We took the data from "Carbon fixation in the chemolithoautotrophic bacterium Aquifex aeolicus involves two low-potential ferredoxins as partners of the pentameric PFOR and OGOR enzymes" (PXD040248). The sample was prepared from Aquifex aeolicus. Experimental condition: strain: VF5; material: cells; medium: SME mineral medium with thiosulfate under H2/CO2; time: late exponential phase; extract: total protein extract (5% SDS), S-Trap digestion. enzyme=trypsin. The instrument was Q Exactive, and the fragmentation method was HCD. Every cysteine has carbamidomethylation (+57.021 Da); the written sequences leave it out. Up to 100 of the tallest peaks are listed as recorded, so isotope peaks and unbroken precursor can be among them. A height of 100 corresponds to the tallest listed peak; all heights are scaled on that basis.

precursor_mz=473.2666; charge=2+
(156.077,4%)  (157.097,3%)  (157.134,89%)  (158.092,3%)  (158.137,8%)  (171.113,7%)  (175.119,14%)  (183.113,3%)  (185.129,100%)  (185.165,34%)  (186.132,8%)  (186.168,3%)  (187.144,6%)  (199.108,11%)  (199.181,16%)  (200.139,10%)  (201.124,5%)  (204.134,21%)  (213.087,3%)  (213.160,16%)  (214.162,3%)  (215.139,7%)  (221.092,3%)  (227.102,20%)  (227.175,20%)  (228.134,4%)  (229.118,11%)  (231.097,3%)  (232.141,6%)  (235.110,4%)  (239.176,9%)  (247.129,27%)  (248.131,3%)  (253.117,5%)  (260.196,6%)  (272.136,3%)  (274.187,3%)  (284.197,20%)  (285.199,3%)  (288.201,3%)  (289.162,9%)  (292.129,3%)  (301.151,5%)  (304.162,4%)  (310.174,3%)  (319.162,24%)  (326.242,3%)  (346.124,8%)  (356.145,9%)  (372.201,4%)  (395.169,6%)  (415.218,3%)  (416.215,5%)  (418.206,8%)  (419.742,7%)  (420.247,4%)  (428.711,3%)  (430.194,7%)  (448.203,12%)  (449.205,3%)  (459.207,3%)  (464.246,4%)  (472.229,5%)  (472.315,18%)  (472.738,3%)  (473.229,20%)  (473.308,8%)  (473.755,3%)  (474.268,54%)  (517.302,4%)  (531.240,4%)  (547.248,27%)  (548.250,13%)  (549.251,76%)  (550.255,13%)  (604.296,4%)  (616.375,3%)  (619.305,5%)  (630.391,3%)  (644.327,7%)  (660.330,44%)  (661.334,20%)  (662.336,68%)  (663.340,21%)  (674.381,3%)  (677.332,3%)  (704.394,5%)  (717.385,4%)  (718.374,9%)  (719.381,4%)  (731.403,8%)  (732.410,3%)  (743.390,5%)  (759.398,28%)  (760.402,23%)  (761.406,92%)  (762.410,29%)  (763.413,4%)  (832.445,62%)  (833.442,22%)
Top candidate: IAVITEDGK (99%)
Chemical formula: C41H72N10O15 | Intensity explained: 58% | Backbone bonds with an ion: 7 of 8 | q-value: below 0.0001 | Source protein: DNA-directed RNA polymerase subunit beta' (rpoC, O67763)
Assigned peaks:
y2+ 204.134
y3+ 319.162
y4+ 448.203
y5+ 549.251
y6+ 662.336
y7+ 761.406
y8+ 832.445
b2+ 185.129
b3+ 284.197
y3-H2O+ 301.151
y4-H2O+ 430.194
y5-H2O+ 531.240
y6-H2O+ 644.327
y7-H2O+ 743.390
y7-H2O++ 372.201
a2+ 157.134
internal AV 171.113
internal VI-CO 185.165
internal IT-CO 187.144
internal TE-H2O 213.087
internal VI 213.160
internal IT 215.139
internal TE 231.097
internal TED 346.124
internal ITED 459.207
a2+ 13C 158.137
b2+ 13C 186.132
internal VI-CO 13C 186.168
internal VI 13C 214.162
b3+ 13C 285.199
y4+ 13C 449.205
y5+ 13C 550.255
y6+ 13C 663.340
y7+ 13C 762.410
y7+ 13C2 763.413
y8+ 13C 833.442